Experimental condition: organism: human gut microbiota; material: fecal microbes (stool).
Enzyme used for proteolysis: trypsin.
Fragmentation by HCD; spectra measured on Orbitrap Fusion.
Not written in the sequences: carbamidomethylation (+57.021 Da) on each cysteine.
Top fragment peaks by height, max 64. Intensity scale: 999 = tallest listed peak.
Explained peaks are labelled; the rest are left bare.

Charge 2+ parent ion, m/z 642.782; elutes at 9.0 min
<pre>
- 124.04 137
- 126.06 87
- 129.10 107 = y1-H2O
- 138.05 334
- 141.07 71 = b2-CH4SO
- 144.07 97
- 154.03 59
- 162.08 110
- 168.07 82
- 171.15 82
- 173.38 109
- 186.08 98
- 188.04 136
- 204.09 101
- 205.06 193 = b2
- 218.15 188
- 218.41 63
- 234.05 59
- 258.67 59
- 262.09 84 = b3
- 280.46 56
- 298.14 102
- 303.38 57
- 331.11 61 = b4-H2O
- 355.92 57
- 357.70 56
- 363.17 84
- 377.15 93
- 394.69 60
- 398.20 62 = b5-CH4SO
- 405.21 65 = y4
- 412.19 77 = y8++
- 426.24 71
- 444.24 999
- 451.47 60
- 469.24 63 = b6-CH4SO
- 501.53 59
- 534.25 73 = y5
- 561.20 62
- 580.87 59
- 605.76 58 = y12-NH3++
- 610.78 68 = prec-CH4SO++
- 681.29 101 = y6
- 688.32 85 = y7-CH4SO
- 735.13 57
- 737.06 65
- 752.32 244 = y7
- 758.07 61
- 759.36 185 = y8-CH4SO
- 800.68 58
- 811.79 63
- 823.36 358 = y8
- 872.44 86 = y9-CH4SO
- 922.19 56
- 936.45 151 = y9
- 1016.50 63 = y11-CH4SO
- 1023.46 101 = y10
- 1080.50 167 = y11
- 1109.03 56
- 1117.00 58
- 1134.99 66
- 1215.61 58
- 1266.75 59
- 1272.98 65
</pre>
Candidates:
  GM(ox)GSLAAM(ox)ENGSK | 0.70
  GM(ox)GSIAAM(ox)ENGSK | 0.25
Neutral mass: 1283.549 Da